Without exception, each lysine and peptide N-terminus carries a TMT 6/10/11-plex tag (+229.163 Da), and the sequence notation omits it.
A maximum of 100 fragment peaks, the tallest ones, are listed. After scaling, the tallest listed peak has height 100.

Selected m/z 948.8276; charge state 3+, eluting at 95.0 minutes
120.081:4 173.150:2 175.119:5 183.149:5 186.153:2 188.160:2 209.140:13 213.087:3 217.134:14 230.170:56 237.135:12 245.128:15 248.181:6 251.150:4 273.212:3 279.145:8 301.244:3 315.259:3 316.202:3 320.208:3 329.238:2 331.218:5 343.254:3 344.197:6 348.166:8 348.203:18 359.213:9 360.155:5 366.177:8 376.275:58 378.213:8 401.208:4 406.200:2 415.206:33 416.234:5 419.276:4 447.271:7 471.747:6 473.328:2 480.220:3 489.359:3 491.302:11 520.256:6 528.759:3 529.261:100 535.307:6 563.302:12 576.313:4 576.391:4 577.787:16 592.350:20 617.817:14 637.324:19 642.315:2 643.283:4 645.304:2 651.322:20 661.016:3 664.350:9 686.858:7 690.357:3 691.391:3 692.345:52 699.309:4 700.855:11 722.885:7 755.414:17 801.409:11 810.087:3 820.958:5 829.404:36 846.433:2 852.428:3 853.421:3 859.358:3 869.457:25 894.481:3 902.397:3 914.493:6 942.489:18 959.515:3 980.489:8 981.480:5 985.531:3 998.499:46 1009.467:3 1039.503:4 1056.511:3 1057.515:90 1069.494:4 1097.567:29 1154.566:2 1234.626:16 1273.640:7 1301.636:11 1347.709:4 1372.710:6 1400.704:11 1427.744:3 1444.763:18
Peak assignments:
376.275	y1
491.302	y2
592.350	y3
755.414	y4
378.213	y4^2
869.457	y5
998.499	y6
1097.567	y7
1234.626	y8
617.817	y8^2
1347.709	y9
1444.763	y10
722.885	y10^2
894.481	y13^2
359.213	b1
416.234	b2
563.302	b3
692.345	b4
829.404	b5
415.206	b5^2
942.489	b6
471.747	b6^2
1057.515	b7
529.261	b7^2
1154.566	b8
577.787	b8^2
1301.636	b9
651.322	b9^2
1400.704	b10
700.855	b10^2
852.428	y5-17
980.489	y6-18
981.480	y6-17
1427.744	y10-17
406.200	b5-18^2
1039.503	b7-18
520.256	b7-18^2
642.315	b9-18^2
331.218	a1
535.307	a3
664.350	a4
801.409	a5
914.493	a6
1273.640	a9
1372.710	a10
209.140	int HV-28
213.087	int DP
217.134	int PF-28
237.135	int HV
245.128	int PF
251.150	int HL
344.197	int PFV
348.203	int PIH
360.155	int DPF
366.177	int HLD
447.271	int VPIH
480.220	int HVEN
576.313	int PIHVE
690.357	int PIHVEN
691.391	int PFVPIH
120.081	immonium F
230.170	tag ion
Proposed peptide: EGFEHLDPFVPIHVENYTDK
Match probability: 99%
Lower-ranked matches: none in contention
Chemical formula: C126[13C]8H196N28[15N]2O38
Calculated mass: 2843.4536 Da
Precursor error: +2.6 ppm
Intensity explained: 86%
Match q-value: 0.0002
Protein match: Small ribosomal subunit protein mS29 (mRpS29, Q9W253)
Protein positions: 329-348
Neutral mass: 2843.461 Da

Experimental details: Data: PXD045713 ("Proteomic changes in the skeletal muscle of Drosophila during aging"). Taxon: Drosophila melanogaster. Sample details: run type: fraction series; strain: w1118; material: thorax (skeletal muscle), male; mixed conditions: age 1 week and 8 weeks; fraction: 15. Cleaved with trypsin. Acquisition: HCD on Orbitrap Fusion.